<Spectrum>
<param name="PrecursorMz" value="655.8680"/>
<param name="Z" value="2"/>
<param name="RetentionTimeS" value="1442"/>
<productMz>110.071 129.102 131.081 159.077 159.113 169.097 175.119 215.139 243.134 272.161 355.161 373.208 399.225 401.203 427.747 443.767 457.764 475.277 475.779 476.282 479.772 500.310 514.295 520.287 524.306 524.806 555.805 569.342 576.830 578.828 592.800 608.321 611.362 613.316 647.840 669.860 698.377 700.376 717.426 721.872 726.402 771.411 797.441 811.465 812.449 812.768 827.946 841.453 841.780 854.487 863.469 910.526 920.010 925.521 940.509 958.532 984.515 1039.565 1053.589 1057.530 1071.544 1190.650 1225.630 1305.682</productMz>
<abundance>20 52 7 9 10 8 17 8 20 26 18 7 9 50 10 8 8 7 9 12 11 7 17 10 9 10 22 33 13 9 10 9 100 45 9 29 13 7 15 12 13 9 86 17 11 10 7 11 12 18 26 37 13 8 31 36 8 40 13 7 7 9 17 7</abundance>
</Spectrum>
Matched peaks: 175.119 [y1], 611.362 [y5], 797.441 [y6], 399.225 [y6^2+], 910.526 [y7], 576.830 [y9^2+], 159.077 [b2], 272.161 [b3], 401.203 [b4], 925.521 [b8], 1039.565 [b9], 520.287 [b9^2+], 131.081 [a2], 373.208 [a4]
Putative IDs:
* SAIEIWPKNPR (prob. 0.99)
PTMs: none | Elemental formula: C60H95N17O16 | Calculated mass: 1309.7143 Da | Precursor error: +5.5 ppm | Source protein: Tetratricopeptide repeat protein (Amuc_0965, B2UQR2) | Protein's organism: Akkermansia muciniphila | Precursor neutral mass: 1309.721 Da | Stretches of unproven order: S1-A2, P7-K8
Probable second peptide in the scan: KLALVHDHIEIEPSPIR (3+), giving 569.342 [y5], 811.465 [y7], 940.509 [y8], 1053.589 [y9], 1190.650 [y10], 1305.682 [y11]

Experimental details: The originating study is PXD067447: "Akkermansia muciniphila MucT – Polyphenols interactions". The sample was sourced from Akkermansia muciniphila ATCC BAA-835. Recorded for this sample: strain: MucT (ATCC BAA-835); material: cells; medium: basal medium; treatment: vehicle control; time: 21 h. Digestion of the proteins employed trypsin. Tandem mass spectra were obtained on Orbitrap Exploris 480 by means of HCD fragmentation.